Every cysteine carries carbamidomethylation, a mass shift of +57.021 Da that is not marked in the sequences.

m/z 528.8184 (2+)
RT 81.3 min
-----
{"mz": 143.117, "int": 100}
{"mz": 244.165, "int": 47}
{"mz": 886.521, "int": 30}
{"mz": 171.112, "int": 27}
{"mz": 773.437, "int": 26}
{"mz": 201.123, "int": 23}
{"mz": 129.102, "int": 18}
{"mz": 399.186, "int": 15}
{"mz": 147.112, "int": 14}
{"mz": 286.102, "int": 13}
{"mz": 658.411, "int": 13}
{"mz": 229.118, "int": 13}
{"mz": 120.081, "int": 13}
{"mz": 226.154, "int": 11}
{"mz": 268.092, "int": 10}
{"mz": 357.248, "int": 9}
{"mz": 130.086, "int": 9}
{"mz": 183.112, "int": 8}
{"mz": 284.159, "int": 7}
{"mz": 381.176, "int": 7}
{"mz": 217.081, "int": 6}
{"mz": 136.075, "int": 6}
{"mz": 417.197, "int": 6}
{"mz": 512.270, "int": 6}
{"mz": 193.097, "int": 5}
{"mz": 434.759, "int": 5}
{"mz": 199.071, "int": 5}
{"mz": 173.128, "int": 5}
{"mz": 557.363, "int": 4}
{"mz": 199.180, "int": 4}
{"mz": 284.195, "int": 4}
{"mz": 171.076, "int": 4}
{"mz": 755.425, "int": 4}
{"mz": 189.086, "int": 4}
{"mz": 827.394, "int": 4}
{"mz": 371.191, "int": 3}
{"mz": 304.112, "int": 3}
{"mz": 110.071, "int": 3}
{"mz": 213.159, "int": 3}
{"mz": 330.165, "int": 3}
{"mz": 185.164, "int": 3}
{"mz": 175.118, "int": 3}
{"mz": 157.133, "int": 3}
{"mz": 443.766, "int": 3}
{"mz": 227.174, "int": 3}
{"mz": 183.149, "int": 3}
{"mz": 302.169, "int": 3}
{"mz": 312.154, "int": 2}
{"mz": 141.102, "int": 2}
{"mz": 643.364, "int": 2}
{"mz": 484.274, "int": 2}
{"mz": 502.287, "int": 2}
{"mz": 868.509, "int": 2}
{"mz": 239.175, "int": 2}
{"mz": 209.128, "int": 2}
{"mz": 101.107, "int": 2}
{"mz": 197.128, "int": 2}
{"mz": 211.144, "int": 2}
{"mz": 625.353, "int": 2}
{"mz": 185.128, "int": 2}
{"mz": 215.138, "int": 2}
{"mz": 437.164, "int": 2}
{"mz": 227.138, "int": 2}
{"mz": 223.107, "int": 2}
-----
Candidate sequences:
#1 GILDTSILPK - 0.99
PTMs: none
Calculated monoisotopic mass: 1055.6227 Da
Mass error: -0.4 ppm
Share of listed intensity explained: 80%
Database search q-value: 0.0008
Neutral mass: 1055.622 Da
Residues whose order the peaks leave open: G1-I2, S6-I7
Explained peaks: a2+ = 143.117; y2+ = 244.165; y8+ = 886.521; b2+ = 171.112; y7+ = 773.437; SI internal = 201.123; y1-H2O+ = 129.102; y1+ = 147.112; DTS-H2O internal = 286.102; y6+ = 658.411; LD internal = 229.118; y2-H2O+ = 226.154; y3+ = 357.248; y1-NH3+ = 130.086; SI-H2O internal = 183.112; TSI-H2O internal = 284.159; DT internal = 217.081; LDTS internal = 417.197; y8-H2O++ = 434.759; DT-H2O internal = 199.071; SI-CO internal = 173.128; y5+ = 557.363; IL-CO internal = 199.180; b3+ = 284.195; TS-H2O internal = 171.076; y7-H2O+ = 755.425; TS internal = 189.086; DTS internal = 304.112; LDT internal = 330.165; y8++ = 443.766; IL internal = 227.174; LP-CO internal = 183.149; TSI internal = 302.169; LDT-H2O internal = 312.154; y8-H2O+ = 868.509; immonium K = 101.107; LP internal = 211.144; y2-NH3+ = 227.138

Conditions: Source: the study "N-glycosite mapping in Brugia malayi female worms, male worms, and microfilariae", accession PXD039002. Derived from Brugia malayi. Conditions of this sample: material: microfilariae; time: microfilariae; treatment: PNGase F deglycosylation in 18O water; extract: total tryptic peptides (no enrichment). Proteolysis: trypsin. Fragmentation was carried out by HCD, with Q Exactive as the instrument.